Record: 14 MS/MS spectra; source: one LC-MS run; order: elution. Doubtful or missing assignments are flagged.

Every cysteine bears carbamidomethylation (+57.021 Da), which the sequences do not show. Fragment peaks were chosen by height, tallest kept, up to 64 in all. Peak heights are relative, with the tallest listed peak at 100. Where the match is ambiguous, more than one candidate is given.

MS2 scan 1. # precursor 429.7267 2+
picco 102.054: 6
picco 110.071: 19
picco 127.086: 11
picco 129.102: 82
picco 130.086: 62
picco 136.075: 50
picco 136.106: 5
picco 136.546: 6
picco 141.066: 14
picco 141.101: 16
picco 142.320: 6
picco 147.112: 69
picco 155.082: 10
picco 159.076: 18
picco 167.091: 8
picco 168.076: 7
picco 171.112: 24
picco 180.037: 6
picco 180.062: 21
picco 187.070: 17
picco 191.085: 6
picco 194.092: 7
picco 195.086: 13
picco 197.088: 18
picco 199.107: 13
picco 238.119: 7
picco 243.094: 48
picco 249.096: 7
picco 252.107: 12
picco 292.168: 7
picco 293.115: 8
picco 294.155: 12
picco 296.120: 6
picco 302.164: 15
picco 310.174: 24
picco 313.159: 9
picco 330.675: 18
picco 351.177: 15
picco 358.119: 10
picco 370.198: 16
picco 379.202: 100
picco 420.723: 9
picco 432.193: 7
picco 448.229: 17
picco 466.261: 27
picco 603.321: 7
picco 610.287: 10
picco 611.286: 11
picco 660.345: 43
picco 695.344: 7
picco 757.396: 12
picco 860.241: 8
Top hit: TPGHGVYK
Conf.: almost certain, 99%
Peaks accounted for: 147.112 -> y1+ | 310.174 -> y2+ | 466.261 -> y4+ | 603.321 -> y5+ | 302.164 -> y5++ | 660.345 -> y6+ | 330.675 -> y6++ | 757.396 -> y7+ | 379.202 -> y7++ | 199.107 -> b2+ | 129.102 -> y1-H2O+ | 130.086 -> y1-NH3+ | 238.119 -> b3-H2O+ | 432.193 -> b5-H2O+ | 171.112 -> a2+ | 420.723 -> p-H2O++ | 127.086 -> PG-CO internal | 155.082 -> PG internal | 167.091 -> GH-CO internal | 195.086 -> GH internal | 252.107 -> GHG internal | 294.155 -> HGV internal | 351.177 -> GHGV internal | 448.229 -> PGHGV internal | 611.286 -> PGHGVY internal | 110.071 -> imm(H) | 136.075 -> imm(Y)

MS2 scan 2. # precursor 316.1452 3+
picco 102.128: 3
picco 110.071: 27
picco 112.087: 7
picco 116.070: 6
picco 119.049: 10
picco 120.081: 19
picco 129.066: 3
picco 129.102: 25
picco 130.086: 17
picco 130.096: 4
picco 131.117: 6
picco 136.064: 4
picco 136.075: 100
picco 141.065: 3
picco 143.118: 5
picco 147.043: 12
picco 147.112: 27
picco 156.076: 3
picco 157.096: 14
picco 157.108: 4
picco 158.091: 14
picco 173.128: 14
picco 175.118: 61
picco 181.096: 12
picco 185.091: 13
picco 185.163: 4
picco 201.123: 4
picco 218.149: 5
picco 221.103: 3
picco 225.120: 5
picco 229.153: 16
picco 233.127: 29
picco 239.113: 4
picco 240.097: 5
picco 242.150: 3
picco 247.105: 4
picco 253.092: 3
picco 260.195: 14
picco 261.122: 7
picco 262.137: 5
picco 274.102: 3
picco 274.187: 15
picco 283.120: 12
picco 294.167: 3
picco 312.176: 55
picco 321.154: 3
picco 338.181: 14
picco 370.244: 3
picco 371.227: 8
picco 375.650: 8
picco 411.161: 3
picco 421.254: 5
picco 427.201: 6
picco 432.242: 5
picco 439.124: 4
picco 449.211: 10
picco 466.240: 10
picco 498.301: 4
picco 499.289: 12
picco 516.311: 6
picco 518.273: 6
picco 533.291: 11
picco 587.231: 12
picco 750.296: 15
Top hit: VPYCDHR
Conf.: almost certain, 99%
Peaks accounted for: 175.118 -> y1+ | 312.176 -> y2+ | 427.201 -> y3+ | 587.231 -> y4+ | 750.296 -> y5+ | 375.650 -> y5++ | 283.120 -> y6+++ | 157.108 -> y1-H2O+ | 158.091 -> y1-NH3+ | 294.167 -> y2-H2O+ | 439.124 -> YCD internal | 110.071 -> imm(H) | 112.087 -> imm(R-NH3) | 136.075 -> imm(Y)

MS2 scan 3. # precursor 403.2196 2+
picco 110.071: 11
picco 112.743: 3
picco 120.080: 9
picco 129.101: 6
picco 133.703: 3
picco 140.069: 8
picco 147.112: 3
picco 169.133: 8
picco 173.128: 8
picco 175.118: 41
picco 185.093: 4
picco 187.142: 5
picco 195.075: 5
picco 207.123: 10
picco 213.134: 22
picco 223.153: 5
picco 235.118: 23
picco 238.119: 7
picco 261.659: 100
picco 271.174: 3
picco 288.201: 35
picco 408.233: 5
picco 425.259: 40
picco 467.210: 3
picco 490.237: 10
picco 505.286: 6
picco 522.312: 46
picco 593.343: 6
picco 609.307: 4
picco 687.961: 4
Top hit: [Gln->pyro-Glu]-QTAPHIR
Conf.: almost certain, 99%
Peaks accounted for: 175.118 -> y1+ | 288.201 -> y2+ | 425.259 -> y3+ | 522.312 -> y4+ | 261.659 -> y4++ | 593.343 -> y5+ | 271.174 -> y2-NH3+ | 408.233 -> y3-NH3+ | 505.286 -> y4-NH3+ | 195.075 -> b2-H2O+ | 185.093 -> a2+ | 207.123 -> PH-CO internal | 235.118 -> PH internal | 110.071 -> imm(H)

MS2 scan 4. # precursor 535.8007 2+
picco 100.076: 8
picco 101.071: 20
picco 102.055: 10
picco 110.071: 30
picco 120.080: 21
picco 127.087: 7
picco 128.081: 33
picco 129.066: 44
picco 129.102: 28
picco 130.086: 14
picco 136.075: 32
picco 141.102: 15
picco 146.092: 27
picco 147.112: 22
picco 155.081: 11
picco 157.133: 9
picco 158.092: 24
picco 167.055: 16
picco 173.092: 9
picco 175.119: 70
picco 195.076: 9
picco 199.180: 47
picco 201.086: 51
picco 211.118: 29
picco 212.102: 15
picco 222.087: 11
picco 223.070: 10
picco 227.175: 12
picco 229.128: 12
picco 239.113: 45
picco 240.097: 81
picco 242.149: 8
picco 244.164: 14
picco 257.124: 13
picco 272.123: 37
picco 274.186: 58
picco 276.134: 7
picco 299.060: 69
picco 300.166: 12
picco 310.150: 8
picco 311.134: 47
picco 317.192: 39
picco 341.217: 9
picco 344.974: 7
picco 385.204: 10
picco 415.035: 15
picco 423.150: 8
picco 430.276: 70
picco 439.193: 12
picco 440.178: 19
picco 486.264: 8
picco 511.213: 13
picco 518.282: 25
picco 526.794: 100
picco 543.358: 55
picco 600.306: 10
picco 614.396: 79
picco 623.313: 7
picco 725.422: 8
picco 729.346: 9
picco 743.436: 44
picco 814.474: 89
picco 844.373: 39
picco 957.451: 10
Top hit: QQAEAIIAAR
Conf.: almost certain, 99%
Peaks accounted for: 175.119 -> y1+ | 317.192 -> y3+ | 430.276 -> y4+ | 543.358 -> y5+ | 614.396 -> y6+ | 743.436 -> y7+ | 814.474 -> y8+ | 257.124 -> b2+ | 158.092 -> y1-NH3+ | 725.422 -> y7-H2O+ | 239.113 -> b2-H2O+ | 240.097 -> b2-NH3+ | 310.150 -> b3-H2O+ | 311.134 -> b3-NH3+ | 439.193 -> b4-H2O+ | 440.178 -> b4-NH3+ | 511.213 -> b5-NH3+ | 623.313 -> b6-H2O+ | 101.071 -> a1+ | 229.128 -> a2+ | 300.166 -> a3+ | 526.794 -> p-H2O++ | 173.092 -> AE-CO internal | 199.180 -> II-CO internal | 201.086 -> AE internal | 227.175 -> II internal | 272.123 -> AEA internal | 385.204 -> AEAI internal | 102.055 -> imm(E)

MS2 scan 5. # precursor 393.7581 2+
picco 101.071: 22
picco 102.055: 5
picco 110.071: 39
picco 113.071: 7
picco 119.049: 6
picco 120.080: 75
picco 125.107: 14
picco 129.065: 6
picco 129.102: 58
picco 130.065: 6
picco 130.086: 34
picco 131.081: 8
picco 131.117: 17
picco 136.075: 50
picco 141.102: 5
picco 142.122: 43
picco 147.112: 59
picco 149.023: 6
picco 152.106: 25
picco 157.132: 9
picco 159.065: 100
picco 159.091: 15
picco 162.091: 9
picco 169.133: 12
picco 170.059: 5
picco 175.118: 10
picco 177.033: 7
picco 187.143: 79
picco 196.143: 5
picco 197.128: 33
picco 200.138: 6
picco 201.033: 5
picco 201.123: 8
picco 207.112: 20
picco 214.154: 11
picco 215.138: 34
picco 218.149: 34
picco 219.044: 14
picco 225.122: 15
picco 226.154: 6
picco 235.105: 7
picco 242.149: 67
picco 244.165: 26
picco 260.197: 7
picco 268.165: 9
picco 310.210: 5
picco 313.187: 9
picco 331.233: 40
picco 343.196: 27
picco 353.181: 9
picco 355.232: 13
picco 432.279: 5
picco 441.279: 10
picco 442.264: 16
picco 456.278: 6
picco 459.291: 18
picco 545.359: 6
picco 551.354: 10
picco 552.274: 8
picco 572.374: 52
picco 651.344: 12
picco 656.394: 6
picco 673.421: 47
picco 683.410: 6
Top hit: QLLITAK
Conf.: about even, 50%
Competing matches: QIITAIK [less likely, 10%]; something unlisted [about even, 40%]
Peaks accounted for, assuming the first: 147.112 -> y1+ | 218.149 -> y2+ | 432.279 -> y4+ | 545.359 -> y5+ | 242.149 -> b2+ | 355.232 -> b3+ | 129.102 -> y1-H2O+ | 130.086 -> y1-NH3+ | 200.138 -> y2-H2O+ | 201.123 -> y2-NH3+ | 225.122 -> b2-NH3+ | 551.354 -> b5-H2O+ | 101.071 -> a1+ | 214.154 -> a2+

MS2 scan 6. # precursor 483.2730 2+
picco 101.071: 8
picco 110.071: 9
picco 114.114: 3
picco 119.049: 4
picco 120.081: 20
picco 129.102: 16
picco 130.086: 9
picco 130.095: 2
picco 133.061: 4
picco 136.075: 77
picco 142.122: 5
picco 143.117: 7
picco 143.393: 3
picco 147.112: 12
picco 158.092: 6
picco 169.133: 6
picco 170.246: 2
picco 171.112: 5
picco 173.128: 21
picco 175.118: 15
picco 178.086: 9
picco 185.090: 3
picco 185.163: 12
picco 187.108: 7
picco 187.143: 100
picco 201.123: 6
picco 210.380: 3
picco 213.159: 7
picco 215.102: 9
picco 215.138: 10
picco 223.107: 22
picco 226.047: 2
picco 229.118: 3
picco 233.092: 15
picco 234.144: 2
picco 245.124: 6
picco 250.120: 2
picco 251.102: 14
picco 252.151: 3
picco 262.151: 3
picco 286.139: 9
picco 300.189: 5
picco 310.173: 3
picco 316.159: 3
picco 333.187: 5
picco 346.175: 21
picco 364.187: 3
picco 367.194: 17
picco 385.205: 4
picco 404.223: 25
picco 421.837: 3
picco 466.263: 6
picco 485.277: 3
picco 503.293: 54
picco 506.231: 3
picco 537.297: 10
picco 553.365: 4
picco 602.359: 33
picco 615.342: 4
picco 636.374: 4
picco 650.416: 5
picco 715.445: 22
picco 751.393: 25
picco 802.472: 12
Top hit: YSLVVAASR
Conf.: almost certain, 99%
Peaks accounted for: 175.118 -> y1+ | 262.151 -> y2+ | 333.187 -> y3+ | 404.223 -> y4+ | 503.293 -> y5+ | 252.151 -> y5++ | 602.359 -> y6+ | 715.445 -> y7+ | 802.472 -> y8+ | 251.102 -> b2+ | 364.187 -> b3+ | 158.092 -> y1-NH3+ | 245.124 -> y2-NH3+ | 316.159 -> y3-NH3+ | 485.277 -> y5-H2O+ | 233.092 -> b2-H2O+ | 346.175 -> b3-H2O+ | 615.342 -> b6-H2O+ | 223.107 -> a2+ | 143.117 -> VA-CO internal | 171.112 -> VA internal | 173.128 -> SL-CO internal | 185.163 -> LV-CO internal | 201.123 -> SL internal | 213.159 -> LV internal | 300.189 -> SLV internal | 136.075 -> imm(Y)

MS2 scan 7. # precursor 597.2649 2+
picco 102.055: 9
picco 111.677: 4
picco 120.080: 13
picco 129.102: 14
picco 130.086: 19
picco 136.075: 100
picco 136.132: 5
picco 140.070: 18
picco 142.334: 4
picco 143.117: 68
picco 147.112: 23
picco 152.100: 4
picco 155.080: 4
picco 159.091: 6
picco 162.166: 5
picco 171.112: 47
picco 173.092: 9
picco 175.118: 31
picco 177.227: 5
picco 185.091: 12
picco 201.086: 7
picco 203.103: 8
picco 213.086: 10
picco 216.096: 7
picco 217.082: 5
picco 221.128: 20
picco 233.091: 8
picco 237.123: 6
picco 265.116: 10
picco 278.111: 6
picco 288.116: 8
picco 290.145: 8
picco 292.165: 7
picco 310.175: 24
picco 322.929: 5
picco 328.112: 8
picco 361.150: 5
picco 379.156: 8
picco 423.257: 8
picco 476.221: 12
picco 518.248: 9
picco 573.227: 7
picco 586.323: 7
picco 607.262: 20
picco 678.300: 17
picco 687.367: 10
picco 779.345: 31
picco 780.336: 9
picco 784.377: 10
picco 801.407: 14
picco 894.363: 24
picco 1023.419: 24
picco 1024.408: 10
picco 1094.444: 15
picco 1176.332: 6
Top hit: VAEDTAMWDR
Conf.: almost certain, 99%
Peaks accounted for: 175.118 -> y1+ | 290.145 -> y2+ | 476.221 -> y3+ | 607.262 -> y4+ | 678.300 -> y5+ | 779.345 -> y6+ | 894.363 -> y7+ | 1023.419 -> y8+ | 1094.444 -> y9+ | 171.112 -> b2+ | 143.117 -> a2+ | 288.116 -> DTA internal | 102.055 -> imm(E) | 159.091 -> imm(W)

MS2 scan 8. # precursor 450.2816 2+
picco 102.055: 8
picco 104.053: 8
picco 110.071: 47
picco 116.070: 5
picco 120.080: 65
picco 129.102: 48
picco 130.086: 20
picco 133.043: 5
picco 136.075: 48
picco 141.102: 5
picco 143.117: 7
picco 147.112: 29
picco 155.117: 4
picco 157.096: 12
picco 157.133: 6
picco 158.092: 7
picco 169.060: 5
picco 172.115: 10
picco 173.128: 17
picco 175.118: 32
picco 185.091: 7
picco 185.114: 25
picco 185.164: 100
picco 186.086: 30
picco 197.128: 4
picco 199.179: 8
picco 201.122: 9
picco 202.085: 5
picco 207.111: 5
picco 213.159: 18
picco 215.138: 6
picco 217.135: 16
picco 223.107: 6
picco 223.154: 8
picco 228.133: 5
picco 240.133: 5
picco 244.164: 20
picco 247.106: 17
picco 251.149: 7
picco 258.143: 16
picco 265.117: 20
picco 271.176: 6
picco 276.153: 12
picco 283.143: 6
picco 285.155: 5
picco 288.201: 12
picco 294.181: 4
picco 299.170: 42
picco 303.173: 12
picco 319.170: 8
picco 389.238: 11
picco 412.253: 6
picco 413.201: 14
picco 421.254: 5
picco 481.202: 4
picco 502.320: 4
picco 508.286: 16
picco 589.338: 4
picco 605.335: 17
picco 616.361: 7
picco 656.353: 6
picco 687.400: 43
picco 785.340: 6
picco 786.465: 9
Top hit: LVANLIEK
Conf.: almost certain, 98%
Peaks accounted for: 147.112 -> y1+ | 276.153 -> y2+ | 389.238 -> y3+ | 502.320 -> y4+ | 616.361 -> y5+ | 687.400 -> y6+ | 786.465 -> y7+ | 213.159 -> b2+ | 129.102 -> y1-H2O+ | 130.086 -> y1-NH3+ | 258.143 -> y2-H2O+ | 185.164 -> a2+ | 285.155 -> VAN internal | 299.170 -> ANL internal | 412.253 -> ANLI internal | 102.055 -> imm(E)

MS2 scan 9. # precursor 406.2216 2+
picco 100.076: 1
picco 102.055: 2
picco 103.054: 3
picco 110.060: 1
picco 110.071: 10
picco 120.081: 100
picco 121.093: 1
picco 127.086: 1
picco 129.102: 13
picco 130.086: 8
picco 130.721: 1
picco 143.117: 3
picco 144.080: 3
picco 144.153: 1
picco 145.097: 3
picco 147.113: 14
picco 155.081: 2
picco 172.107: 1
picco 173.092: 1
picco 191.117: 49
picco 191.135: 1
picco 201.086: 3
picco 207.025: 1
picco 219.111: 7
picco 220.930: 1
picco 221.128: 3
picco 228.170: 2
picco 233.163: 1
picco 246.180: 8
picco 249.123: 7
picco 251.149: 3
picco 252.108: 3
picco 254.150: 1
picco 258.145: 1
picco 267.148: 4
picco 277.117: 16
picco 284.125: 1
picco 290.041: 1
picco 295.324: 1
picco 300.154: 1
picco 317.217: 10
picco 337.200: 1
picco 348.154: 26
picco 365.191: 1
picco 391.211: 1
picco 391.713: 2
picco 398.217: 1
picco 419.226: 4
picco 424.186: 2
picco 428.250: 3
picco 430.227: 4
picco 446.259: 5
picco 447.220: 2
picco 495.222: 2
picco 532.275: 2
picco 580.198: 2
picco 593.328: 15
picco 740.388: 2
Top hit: AFEFGLK
Conf.: about even, 60%
Competing matches: something unlisted [about even, 40%]
Peaks accounted for: 147.113 -> y1+ | 317.217 -> y3+ | 593.328 -> y5+ | 740.388 -> y6+ | 219.111 -> b2+ | 348.154 -> b3+ | 495.222 -> b4+ | 129.102 -> y1-H2O+ | 130.086 -> y1-NH3+ | 191.117 -> a2+ | 249.123 -> FE-CO internal | 277.117 -> FE internal | 424.186 -> FEF internal | 447.220 -> EFGL internal | 102.055 -> imm(E) | 120.081 -> imm(F)

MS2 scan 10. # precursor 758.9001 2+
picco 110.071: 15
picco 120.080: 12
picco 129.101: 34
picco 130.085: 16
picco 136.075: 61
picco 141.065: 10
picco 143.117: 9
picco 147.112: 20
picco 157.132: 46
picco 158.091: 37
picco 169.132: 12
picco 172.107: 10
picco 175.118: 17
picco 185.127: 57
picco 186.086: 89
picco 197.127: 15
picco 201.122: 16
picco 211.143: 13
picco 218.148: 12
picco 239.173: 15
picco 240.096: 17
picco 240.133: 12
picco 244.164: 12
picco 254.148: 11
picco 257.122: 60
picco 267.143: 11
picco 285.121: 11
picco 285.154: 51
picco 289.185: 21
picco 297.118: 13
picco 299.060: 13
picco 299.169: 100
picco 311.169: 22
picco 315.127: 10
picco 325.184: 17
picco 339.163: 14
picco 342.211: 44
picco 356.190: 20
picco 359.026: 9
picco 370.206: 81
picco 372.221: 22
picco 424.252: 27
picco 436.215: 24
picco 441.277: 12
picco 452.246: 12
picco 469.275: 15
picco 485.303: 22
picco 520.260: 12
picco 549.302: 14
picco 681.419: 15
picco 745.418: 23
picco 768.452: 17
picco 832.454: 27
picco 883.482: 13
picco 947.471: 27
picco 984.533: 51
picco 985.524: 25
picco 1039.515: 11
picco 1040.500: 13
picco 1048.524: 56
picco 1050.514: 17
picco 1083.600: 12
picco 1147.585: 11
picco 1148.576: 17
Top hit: LANAVTDSPVLM[Oxidation]AAK
Conf.: almost certain, 99%
Peaks accounted for: 147.112 -> y1+ | 218.148 -> y2+ | 289.185 -> y3+ | 436.215 -> y4+ | 549.302 -> y5+ | 745.418 -> y7+ | 832.454 -> y8+ | 947.471 -> y9+ | 1048.524 -> y10+ | 1147.585 -> y11+ | 185.127 -> b2+ | 299.169 -> b3+ | 370.206 -> b4+ | 469.275 -> b5+ | 129.101 -> y1-H2O+ | 130.085 -> y1-NH3+ | 201.122 -> y2-NH3+ | 372.221 -> y4-CH4SO+ | 485.303 -> y5-CH4SO+ | 681.419 -> y7-CH4SO+ | 768.452 -> y8-CH4SO+ | 883.482 -> y9-CH4SO+ | 984.533 -> y10-CH4SO+ | 1083.600 -> y11-CH4SO+ | 452.246 -> b5-NH3+ | 157.132 -> a2+ | 342.211 -> a4+ | 441.277 -> a5+ | 257.122 -> ANA internal | 285.154 -> NAV internal | 356.190 -> ANAV internal

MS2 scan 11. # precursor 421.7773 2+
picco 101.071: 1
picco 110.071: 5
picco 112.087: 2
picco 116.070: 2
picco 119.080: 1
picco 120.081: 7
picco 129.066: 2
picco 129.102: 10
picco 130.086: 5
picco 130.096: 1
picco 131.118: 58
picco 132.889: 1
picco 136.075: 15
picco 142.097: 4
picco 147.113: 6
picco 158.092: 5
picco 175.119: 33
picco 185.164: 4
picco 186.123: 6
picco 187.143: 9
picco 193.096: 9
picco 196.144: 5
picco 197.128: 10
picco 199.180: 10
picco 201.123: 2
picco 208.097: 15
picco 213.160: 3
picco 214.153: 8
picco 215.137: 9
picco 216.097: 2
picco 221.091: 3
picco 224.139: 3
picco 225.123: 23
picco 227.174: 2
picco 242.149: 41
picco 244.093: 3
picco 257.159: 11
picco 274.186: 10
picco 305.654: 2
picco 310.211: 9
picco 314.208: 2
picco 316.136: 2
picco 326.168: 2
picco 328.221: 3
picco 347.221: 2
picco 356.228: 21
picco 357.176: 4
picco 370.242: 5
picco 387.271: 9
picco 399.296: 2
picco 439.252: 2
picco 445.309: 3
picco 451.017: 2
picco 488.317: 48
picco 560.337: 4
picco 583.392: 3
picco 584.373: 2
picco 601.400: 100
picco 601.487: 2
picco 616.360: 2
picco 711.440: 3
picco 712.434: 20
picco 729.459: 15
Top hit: LQITLVR
Conf.: almost certain, 98%
Peaks accounted for: 175.119 -> y1+ | 274.186 -> y2+ | 387.271 -> y3+ | 488.317 -> y4+ | 601.400 -> y5+ | 729.459 -> y6+ | 242.149 -> b2+ | 158.092 -> y1-NH3+ | 257.159 -> y2-NH3+ | 370.242 -> y3-NH3+ | 583.392 -> y5-H2O+ | 584.373 -> y5-NH3+ | 712.434 -> y6-NH3+ | 356.228 -> y6-H2O++ | 224.139 -> b2-H2O+ | 225.123 -> b2-NH3+ | 439.252 -> b4-NH3+ | 214.153 -> a2+ | 185.164 -> LV-CO internal | 187.143 -> IT-CO internal | 197.128 -> IT-H2O internal | 213.160 -> LV internal | 215.137 -> IT internal | 310.211 -> ITL-H2O internal | 314.208 -> TLV internal | 328.221 -> ITL internal | 101.071 -> imm(Q) | 112.087 -> imm(R-NH3)

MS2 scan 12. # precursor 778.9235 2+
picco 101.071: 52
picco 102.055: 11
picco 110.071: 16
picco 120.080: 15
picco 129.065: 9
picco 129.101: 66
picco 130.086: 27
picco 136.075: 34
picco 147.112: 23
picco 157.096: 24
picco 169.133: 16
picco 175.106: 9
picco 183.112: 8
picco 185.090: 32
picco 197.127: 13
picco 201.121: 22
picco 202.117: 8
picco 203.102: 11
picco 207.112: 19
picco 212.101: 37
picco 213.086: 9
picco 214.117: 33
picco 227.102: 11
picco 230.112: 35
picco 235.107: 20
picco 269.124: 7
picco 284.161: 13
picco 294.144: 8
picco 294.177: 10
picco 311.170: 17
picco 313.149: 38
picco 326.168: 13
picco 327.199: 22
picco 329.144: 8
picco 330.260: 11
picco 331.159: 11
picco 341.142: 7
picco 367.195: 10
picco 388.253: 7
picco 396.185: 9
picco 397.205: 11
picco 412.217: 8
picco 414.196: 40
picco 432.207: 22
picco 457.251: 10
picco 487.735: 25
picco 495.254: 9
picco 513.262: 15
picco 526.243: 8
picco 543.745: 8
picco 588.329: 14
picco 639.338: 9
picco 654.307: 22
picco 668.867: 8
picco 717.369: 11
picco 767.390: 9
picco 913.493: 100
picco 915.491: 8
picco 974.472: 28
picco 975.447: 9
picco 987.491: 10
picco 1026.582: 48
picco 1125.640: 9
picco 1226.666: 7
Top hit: TTQTVLPVEAEQLK
Conf.: highly likely, 90%
Peaks accounted for: 147.112 -> y1+ | 388.253 -> y3+ | 588.329 -> y5+ | 717.369 -> y6+ | 913.493 -> y8+ | 457.251 -> y8++ | 1026.582 -> y9+ | 1125.640 -> y10+ | 203.102 -> b2+ | 331.159 -> b3+ | 432.207 -> b4+ | 129.101 -> y1-H2O+ | 130.086 -> y1-NH3+ | 668.867 -> y12-H2O++ | 185.090 -> b2-H2O+ | 313.149 -> b3-H2O+ | 414.196 -> b4-H2O+ | 513.262 -> b5-H2O+ | 175.106 -> a2+ | 326.168 -> PVE internal | 329.144 -> AEQ internal | 397.205 -> PVEA internal | 654.307 -> PVEAEQ internal | 101.071 -> imm(Q) | 102.055 -> imm(E)

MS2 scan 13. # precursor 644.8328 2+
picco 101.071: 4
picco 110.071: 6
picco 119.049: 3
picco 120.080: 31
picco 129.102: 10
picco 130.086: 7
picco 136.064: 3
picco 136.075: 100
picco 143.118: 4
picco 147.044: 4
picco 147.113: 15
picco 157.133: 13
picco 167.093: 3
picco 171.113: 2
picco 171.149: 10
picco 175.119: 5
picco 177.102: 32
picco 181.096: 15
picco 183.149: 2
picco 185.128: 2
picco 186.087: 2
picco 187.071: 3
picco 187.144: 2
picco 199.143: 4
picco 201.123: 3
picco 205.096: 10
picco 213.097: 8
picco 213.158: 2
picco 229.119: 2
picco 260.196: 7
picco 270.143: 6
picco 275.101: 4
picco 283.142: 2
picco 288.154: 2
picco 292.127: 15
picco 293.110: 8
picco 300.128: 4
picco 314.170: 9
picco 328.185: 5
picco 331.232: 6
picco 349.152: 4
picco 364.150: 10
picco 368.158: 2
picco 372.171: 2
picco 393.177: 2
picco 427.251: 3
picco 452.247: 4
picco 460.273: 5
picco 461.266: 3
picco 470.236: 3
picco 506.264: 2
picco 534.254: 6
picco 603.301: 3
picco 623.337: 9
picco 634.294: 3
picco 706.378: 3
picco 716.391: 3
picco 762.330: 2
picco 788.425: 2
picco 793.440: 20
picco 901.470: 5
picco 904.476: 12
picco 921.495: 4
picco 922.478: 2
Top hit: GFYQGIYEALK
Conf.: almost certain, 98%
Peaks accounted for: 147.113 -> y1+ | 260.196 -> y2+ | 331.232 -> y3+ | 460.273 -> y4+ | 623.337 -> y5+ | 793.440 -> y7+ | 921.495 -> y8+ | 205.096 -> b2+ | 368.158 -> b3+ | 129.102 -> y1-H2O+ | 130.086 -> y1-NH3+ | 904.476 -> y8-NH3+ | 452.247 -> y8-H2O++ | 177.102 -> a2+ | 143.118 -> GI-CO internal | 157.133 -> AL-CO internal | 171.113 -> GI internal | 185.128 -> AL internal | 186.087 -> QG internal | 275.101 -> YE-H2O internal | 292.127 -> YQ internal | 293.110 -> YE internal | 314.170 -> EAL internal | 349.152 -> YQG internal | 364.150 -> YEA internal | 101.071 -> imm(Q) | 120.080 -> imm(F) | 136.075 -> imm(Y)

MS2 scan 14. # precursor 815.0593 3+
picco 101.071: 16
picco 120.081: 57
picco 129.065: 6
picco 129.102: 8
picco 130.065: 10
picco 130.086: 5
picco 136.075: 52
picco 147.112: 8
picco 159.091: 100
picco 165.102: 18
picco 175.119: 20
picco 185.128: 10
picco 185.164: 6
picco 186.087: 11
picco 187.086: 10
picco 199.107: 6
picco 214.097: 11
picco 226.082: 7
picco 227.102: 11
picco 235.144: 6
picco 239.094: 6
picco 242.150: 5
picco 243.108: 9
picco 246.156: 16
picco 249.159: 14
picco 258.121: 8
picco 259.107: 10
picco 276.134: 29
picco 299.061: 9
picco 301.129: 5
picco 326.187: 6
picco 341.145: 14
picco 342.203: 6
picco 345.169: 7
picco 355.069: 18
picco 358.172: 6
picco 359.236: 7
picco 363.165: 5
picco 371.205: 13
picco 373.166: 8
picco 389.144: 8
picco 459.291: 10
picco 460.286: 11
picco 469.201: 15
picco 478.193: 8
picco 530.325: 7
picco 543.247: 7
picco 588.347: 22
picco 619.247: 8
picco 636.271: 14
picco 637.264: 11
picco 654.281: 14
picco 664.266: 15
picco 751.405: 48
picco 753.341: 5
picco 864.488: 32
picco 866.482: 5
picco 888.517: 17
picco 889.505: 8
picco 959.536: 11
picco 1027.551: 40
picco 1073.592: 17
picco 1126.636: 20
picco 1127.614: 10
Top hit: FQSDWPENQGQVYLYQTLAR
Conf.: almost certain, 99%
Peaks accounted for: 175.119 -> y1+ | 246.156 -> y2+ | 359.236 -> y3+ | 460.286 -> y4+ | 588.347 -> y5+ | 751.405 -> y6+ | 864.488 -> y7+ | 1027.551 -> y8+ | 1126.636 -> y9+ | 276.134 -> b2+ | 363.165 -> b3+ | 478.193 -> b4+ | 664.266 -> b5+ | 258.121 -> b2-H2O+ | 259.107 -> b2-NH3+ | 185.128 -> LA internal | 186.087 -> QG internal | 199.107 -> PE-CO internal | 227.102 -> PE internal | 243.108 -> NQ internal | 341.145 -> PEN internal | 389.144 -> SDW internal | 469.201 -> PENQ internal | 654.281 -> PENQGQ internal | 101.071 -> imm(Q) | 120.081 -> imm(F) | 136.075 -> imm(Y) | 159.091 -> imm(W)

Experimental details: Digestion was done with trypsin. Precursors were fragmented using HCD; instrument: Q Exactive.